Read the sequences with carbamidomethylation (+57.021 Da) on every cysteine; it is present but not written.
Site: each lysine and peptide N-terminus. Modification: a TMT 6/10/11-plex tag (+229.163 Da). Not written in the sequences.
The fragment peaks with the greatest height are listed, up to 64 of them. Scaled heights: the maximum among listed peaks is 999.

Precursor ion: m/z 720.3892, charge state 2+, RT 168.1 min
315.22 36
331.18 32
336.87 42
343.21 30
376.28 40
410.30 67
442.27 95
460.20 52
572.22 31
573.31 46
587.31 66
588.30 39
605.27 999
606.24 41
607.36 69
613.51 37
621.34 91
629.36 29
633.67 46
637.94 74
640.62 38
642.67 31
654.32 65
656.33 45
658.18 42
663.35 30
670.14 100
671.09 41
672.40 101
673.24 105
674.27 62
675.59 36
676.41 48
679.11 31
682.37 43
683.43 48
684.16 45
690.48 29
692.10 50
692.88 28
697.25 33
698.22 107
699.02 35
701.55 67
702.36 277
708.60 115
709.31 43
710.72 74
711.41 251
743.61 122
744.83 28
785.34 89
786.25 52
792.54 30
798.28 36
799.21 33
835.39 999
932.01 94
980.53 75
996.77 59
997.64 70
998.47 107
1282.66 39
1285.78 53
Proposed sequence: TELFDYPGIR (prob. 0.90)
Elemental formula: C64[13C]4H103N14[15N]O19
Error: -1.4 ppm
Share of listed intensity explained: 51%
From protein: Dehydrogenase/reductase SDR family member 7-like (LOC120093108, M0R4N4)
Organism: Rattus norvegicus
Matched peaks: y5 (605.27); b1 (331.18); b2 (460.20); b3 (573.31); b5 (835.39); b6 (998.47); y5-18 (587.31); y4 or b2-18 (442.27); b4-18 or y6-18 (702.36); precursor-18(2+) (711.41); y5 isotope (606.24)

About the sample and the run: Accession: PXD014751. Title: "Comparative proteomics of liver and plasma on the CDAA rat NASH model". The sample material stems from Rattus norvegicus. Experimental condition: strain: Han Wistar (RjHan:WI); time: 12 weeks on diet; diet: CDAA and CSAA animals mixed in one TMT plex. For digestion, trypsin was used. Acquired on Orbitrap Fusion Lumos with CID. The fragment scans are low resolution (about ±0.5 m/z).